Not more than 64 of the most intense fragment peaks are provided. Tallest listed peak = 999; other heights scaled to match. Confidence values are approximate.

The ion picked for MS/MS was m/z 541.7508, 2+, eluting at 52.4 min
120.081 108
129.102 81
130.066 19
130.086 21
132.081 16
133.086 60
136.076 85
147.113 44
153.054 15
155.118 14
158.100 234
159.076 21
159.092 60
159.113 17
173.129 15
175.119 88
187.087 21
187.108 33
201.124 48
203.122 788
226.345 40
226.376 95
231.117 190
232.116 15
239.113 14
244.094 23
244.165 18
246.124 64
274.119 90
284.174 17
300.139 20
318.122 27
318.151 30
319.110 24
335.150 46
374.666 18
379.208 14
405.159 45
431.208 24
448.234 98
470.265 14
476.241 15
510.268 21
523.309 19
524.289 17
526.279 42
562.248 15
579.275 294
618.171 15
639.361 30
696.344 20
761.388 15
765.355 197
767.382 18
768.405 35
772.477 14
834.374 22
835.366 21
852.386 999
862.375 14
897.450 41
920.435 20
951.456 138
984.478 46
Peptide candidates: {"MVSWMIC(cam)R": "99%"}
PTMs: carbamidomethylation on C7
From protein: Receptor expression-enhancing protein 4 (REEP4, Q9H6H4)
Location: 1-8
Order not fixed by the main ion series: none
Assigned peaks: immonium W = 159.092; internal VS-CO = 159.113; y1 = 175.119; internal VS = 187.108; a2 = 203.122; b2 = 231.117; internal SW-CO = 246.124; internal SW = 274.119; b3-H2O = 300.139; y2-NH3 = 318.122; b3 = 318.151; y2 = 335.150; y5-NH3^2+ = 374.666; internal SWM = 405.159; y3-NH3 = 431.208; y3 = 448.234; y4-NH3 = 562.248; y4 = 579.275; y5 = 765.355; y6-H2O = 834.374; y6-NH3 = 835.366; y6 = 852.386; y7 = 951.456

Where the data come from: Material from Homo sapiens was analysed. Conditions of this sample: strain: MCF7; material: cells; extract: pan-14-3-3 immunoprecipitation. The peptides result from digestion with trypsin. MS2 spectra: HCD, acquired on Orbitrap Exploris 480.